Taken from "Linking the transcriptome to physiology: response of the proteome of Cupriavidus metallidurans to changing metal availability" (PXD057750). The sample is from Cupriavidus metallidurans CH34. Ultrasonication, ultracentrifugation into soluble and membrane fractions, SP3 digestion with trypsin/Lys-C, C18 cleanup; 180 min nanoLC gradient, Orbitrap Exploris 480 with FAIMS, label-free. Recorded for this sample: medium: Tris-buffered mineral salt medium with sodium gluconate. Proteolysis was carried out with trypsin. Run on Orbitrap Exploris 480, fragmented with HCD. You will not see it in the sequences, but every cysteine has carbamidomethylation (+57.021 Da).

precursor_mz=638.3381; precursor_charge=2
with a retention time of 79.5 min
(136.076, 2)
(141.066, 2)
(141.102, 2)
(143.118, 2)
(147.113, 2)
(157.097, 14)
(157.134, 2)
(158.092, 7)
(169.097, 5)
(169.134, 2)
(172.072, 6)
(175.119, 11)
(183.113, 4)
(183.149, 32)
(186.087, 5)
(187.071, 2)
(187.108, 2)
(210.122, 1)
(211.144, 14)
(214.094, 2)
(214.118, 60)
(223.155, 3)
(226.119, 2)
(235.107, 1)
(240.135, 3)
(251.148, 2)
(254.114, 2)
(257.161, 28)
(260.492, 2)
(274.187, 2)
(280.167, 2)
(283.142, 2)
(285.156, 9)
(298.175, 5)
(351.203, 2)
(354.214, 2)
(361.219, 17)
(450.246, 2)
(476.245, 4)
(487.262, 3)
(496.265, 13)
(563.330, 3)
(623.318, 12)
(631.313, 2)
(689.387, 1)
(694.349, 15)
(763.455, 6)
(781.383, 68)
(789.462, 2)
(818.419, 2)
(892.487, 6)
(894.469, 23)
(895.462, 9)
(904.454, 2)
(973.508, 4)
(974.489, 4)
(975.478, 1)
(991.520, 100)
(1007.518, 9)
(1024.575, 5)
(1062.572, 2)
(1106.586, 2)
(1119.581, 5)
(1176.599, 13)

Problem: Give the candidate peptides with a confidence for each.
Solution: VGGAPLSAFDSVR
Conf.: near certain, 99%

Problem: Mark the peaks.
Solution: 175.119 [y1 +R] | 274.187 [y2 +V] | 361.219 [y3 +S] | 476.245 [y4 +D] | 623.318 [y5 +F] | 694.349 [y6 +A] | 781.383 [y7 +S] | 894.469 [y8 +L] | 991.520 [y9 +P] | 496.265 [y9 2+] | 1119.581 [y11 +GA] | 1176.599 [y12 +G] | 157.097 [b2 +VG] | 214.118 [b3 +G] | 285.156 [b4 +A] | 158.092 [y1-NH3] | 257.161 [y2-NH3] | 973.508 [y9-H2O] | 974.489 [y9-NH3] | 487.262 [y9-H2O 2+] | 141.102 [int AP-CO] | 169.097 [int AP] | 183.149 [int PL-CO] | 186.087 [int GGA] | 187.108 [int SV] | 211.144 [int PL] | 226.119 [int GAP] | 280.167 [int PLS-H2O] | 283.142 [int GGAP] | 298.175 [int PLS]

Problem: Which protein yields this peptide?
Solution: DNA ligase (ligA, Q1LNG5), residues 78 to 90.

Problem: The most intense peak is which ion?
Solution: For m/z 991.520, the assignment is y9: the last 9 residues (PLSAFDSVR), charge 1+.